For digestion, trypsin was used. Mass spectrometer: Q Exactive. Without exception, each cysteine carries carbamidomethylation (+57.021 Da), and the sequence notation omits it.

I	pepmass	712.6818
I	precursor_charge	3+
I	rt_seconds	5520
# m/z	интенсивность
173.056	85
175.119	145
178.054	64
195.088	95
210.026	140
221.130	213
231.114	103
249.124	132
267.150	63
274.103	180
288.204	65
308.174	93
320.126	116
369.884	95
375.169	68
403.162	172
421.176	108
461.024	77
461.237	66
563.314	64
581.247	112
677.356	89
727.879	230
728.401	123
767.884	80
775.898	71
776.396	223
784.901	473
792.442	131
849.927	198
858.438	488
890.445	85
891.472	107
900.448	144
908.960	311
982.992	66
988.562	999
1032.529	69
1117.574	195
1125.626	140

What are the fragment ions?
y_1 +R 175.119, y_6 792.442, y_8 +PV 988.562, y_9 +H 1125.626, y_9²⁺ 563.314, y_11²⁺ +NN 677.356, y_12²⁺ +T 727.879, y_13²⁺ +N 784.901, y_14²⁺ +F 858.438, y_15²⁺ +T 908.960, b_2 +GD 173.056, b_3 +F 320.126, b_4 +T 421.176, y_13-H2O²⁺ 775.898, y_13-NH3²⁺ 776.396, y_14-NH3²⁺ 849.927, y_15-NH3²⁺ 900.448, b_4-H2O 403.162, internal-FT-CO 221.130, internal-FT-H2O 231.114, internal-FT 249.124

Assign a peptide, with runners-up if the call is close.
GDFTFNTNNHPVQNIYVR 0.99

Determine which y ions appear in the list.
y1, y6, y8, y9, y11, y12, y13, y14 and y15.

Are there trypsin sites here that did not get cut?
It has none.